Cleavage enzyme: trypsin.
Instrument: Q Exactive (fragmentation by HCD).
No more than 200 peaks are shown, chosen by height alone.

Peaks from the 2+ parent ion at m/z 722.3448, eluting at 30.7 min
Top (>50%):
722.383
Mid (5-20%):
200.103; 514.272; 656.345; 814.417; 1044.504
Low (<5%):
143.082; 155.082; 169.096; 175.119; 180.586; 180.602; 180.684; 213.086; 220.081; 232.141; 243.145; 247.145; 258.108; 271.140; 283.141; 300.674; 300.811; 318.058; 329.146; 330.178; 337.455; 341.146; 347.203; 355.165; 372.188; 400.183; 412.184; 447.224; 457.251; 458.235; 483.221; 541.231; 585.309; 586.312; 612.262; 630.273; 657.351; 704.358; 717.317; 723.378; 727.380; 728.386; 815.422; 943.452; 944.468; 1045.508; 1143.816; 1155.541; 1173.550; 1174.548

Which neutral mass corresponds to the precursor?
1442.675 Da = 2 × (m/z − 1.00728).

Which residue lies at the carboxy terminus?
Arginine, written R.

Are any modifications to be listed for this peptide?
No, none to report.

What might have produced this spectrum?
AAGAETESAAAGPQGR (confidence 99%)

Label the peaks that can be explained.
- 175.119: y1
- 232.141: y2
- 457.251: y4
- 514.272: y5
- 585.309: y6
- 656.345: y7
- 727.380: y8
- 814.417: y9
- 943.452: y10
- 1044.504: y11
- 1173.550: y12
- 143.082: b2
- 200.103: b3
- 271.140: b4
- 400.183: b5
- 630.273: b7
- 1155.541: y12-18
- 483.221: b6-18
- 612.262: b7-18
- 243.145: a4
- 372.188: a5
- 155.082: internal GP
- 258.108: internal GAE
- 283.141: internal GPQ
- 329.146: internal AGAE
- 586.312: y6 M+1
- 657.351: y7 M+1
- 728.386: y8 M+1
- 815.422: y9 M+1
- 1045.508: y11 M+1
- 1174.548: y12 M+1

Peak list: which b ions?
b2, b3, b4, b5 and b7.

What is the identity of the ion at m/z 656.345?
m/z 656.345 corresponds to y7, i.e. the last 7 residues (AAGPQGR), charge 1+.

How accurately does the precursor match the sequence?
Calculated m/z: 722.3448; error: 0.0 ppm.